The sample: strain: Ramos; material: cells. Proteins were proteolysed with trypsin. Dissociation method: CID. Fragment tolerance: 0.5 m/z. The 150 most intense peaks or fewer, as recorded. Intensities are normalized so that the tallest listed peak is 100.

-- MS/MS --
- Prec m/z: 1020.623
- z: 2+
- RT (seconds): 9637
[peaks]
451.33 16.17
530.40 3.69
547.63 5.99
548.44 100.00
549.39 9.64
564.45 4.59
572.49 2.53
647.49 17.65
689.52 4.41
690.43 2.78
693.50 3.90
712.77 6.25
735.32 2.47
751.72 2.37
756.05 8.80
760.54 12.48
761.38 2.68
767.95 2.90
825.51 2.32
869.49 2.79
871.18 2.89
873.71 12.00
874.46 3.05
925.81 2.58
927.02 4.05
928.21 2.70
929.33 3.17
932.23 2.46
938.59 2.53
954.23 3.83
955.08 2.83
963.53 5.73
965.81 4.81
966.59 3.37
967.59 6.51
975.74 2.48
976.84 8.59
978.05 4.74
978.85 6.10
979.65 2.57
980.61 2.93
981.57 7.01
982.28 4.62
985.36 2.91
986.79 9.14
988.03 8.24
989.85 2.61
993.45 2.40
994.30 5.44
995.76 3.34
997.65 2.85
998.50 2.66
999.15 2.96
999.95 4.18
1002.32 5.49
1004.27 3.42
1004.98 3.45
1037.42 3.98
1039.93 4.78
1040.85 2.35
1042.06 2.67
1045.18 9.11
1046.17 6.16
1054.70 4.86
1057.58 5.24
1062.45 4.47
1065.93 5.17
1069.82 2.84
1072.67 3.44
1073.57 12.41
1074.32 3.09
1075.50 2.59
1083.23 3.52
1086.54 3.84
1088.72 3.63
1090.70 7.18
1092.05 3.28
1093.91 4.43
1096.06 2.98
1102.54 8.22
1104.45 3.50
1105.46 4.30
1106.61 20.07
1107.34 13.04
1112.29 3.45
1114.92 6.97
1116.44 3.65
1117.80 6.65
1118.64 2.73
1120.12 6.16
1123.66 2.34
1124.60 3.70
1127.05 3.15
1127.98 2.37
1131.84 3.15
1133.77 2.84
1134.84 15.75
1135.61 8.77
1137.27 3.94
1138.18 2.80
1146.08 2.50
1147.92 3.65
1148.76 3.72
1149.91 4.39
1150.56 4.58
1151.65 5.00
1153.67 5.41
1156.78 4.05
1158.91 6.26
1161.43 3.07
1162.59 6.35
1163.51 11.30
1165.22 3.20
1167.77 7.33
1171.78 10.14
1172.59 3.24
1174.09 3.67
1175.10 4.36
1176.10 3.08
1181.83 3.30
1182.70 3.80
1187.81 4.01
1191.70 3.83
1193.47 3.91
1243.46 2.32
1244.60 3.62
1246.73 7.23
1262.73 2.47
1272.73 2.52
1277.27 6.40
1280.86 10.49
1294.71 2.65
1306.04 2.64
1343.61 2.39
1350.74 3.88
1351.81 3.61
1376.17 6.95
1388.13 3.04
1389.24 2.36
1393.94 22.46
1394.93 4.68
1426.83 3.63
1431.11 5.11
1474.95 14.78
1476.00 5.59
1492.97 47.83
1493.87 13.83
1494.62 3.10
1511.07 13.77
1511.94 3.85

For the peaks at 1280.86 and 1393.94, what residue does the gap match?
Difference 113.08, in line with leucine or isoleucine (L/I) (residue mass 113.08).

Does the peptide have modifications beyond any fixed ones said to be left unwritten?
Yes, this peptide has a TMTpro tag on K16.

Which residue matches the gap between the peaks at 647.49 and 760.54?
Subtraction gives 113.05, which matches the residue mass of leucine or isoleucine (L/I) (113.08).

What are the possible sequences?
1. TSLEVPEINALLLVPK(tmtpro) 0.99

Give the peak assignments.
- 451.33: y(1)
- 548.44: y(2)
- 549.39: y(2) M+1
- 647.49: y(3)
- 756.05: y(11)(2+)
- 760.54: y(4)
- 761.38: y(4) M+1
- 869.49: b(8)
- 873.71: y(5)
- 986.79: y(6)
- 1054.70: b(10)
- 1167.77: b(11)
- 1171.78: y(8)
- 1172.59: y(8) M+1
- 1262.73: b(12)-H2O
- 1280.86: b(12)
- 1393.94: b(13)
- 1394.93: b(13) M+1
- 1474.95: b(14)-H2O
- 1492.97: b(14)
- 1493.87: b(14) M+1
- 1511.07: y(11)
- 1511.94: y(11) M+1

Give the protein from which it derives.
THO complex subunit 6 (THOC6, Q86W42), residues 122 to 137.